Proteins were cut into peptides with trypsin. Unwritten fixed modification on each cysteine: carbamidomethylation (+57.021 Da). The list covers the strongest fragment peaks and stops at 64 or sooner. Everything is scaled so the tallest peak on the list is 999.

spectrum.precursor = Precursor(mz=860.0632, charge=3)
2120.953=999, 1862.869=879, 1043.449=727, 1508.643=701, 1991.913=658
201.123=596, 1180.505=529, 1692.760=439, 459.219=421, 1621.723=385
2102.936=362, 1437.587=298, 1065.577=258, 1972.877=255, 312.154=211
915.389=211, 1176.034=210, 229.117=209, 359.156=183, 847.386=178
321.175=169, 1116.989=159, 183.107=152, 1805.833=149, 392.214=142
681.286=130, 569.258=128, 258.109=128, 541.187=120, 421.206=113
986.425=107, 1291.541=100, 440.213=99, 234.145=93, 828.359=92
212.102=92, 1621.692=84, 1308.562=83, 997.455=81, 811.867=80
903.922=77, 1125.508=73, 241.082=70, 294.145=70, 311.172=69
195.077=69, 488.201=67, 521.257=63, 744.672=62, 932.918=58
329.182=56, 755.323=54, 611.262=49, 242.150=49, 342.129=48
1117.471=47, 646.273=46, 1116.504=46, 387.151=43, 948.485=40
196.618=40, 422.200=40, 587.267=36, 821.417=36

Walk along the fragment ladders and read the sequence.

The neutral mass is 2577.168 Da for the 3+ precursor at m/z 860.0632.

Beginning at water plus a proton (19.018), read the y ions from the C-terminus:
y2 234.145: +215.127 = perhaps K + S (order unknown)
y3 321.175: +87.030 = S
y4 392.214: +71.039 = A
y5 521.257: +129.043 = E
y6 681.286: +160.029 = C(+57.02)
y7 828.359: +147.073 = F
y8 915.389: +87.030 = S
y9 986.425: +71.036 = A
y10 1043.449: +57.024 = G
y11 1180.505: +137.056 = H
y12 1308.562: +128.057 = Q
y14 1508.643: +200.081 = perhaps A + E (order unknown)
y15 1621.723: +113.080 = L/I
y16 1692.760: +71.037 = A
y17 1805.833: +113.073 = L/I
y18 1862.869: +57.036 = G
y19 1991.913: +129.044 = E
y20 2120.953: +129.040 = E
Difference between MH+ and the last y ion: 457.22 = an unresolved gap

b series, read from the N-terminus, starting from a proton (1.007):
b2 229.117: +228.110 = perhaps D + L/I, or E + V, or M + P (order unknown)
b 587.267: +358.150 = an unresolved gap

Across the two ladders, b 229.117 to the complement of y 2120.953: 229.11 = perhaps Q + T (order unknown)

From these steps alone: <gap 228.110><gap 229.11>EEGLAL<gap 200.081>QHGASFCEAS<gap 215.127>. Mass does not tell L from I, so L stands for either.

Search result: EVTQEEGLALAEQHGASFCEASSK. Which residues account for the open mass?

Gap 228.110 -> EV (228.111)
Gap 229.11 -> TQ (229.106)
Gap 200.081 -> AE (200.080)
Gap 215.127 -> SK (215.127)
The peptide's calculated mass is 2577.165 Da.

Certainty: confident, 99%
Interpreted peaks: y2 at 234.145, y3 at 321.175, y4 at 392.214, y5 at 521.257, y6 at 681.286, y7 at 828.359, y8 at 915.389, y9 at 986.425, y10 at 1043.449, y11 at 1180.505, y12 at 1308.562, y14 at 1508.643, y15 at 1621.723, y16 at 1692.760, y17 at 1805.833, y18 at 1862.869, y19 at 1991.913, y20 at 2120.953, b2 at 229.117, b5 at 587.267, y12-17 at 1291.541, y12-17^2 at 646.273, y20-18 at 2102.936, y21-17^2 at 1116.504, b3-18 at 312.154, b4-18 at 440.213, b5-18 at 569.258, b7-18 at 755.323, a2 at 201.123, int GLA at 242.150, int QE at 258.109, int VTQ-18 at 311.172, int VTQ at 329.182, int TQE at 359.156, int QEE at 387.151, int TQEE at 488.201